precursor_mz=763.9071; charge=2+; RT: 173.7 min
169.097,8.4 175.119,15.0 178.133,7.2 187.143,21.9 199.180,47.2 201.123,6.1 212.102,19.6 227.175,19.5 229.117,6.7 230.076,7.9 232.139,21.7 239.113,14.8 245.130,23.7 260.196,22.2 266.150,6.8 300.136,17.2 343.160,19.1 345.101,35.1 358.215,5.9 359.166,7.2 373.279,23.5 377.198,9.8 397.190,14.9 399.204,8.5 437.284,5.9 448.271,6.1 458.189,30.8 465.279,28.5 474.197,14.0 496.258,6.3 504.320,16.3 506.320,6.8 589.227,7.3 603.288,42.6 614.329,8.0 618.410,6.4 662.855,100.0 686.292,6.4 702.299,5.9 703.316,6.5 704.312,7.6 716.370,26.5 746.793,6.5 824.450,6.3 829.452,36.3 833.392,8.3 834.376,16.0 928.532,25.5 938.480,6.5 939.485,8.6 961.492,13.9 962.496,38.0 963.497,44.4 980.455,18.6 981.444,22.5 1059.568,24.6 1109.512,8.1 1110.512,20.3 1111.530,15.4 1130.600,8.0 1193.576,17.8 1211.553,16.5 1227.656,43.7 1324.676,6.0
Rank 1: TTPPAMVLLPEAMR (prob. 99%)
Modifications: none | Formula: C67H115N17O19S2 | Theoretical neutral mass: 1525.7997 Da | Matched intensity: 35% | Bonds covered: 10 of 13 | Measured neutral mass: 1525.800 Da | Residues whose order the peaks leave open: P10-E11, A12-M13
Explained peaks:
ion	m/z
y1+	175.119
internal PPA	266.150
internal PAM	300.136
y3+	377.198
internal PPAM	397.190
internal PAMV	399.204
internal PPAMV	496.258
y5+	603.288
y11++	614.329
y12++	662.855
y6+	716.370
y7+	829.452
y8+	928.532
y9+	1059.568
y10+	1130.600
y11+	1227.656

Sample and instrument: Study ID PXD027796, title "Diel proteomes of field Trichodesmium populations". Hand-picked colonies rinsed in filtered seawater, collected on 0.2 µm filters and flash frozen; SDS protein extraction, tube-gel trypsin digestion; 4 h C18 nanoLC gradient on a Q Exactive HF, MS1 m/z 380-1280, data-dependent acquisition. enzyme=trypsin. These spectra were measured on Q Exactive HF.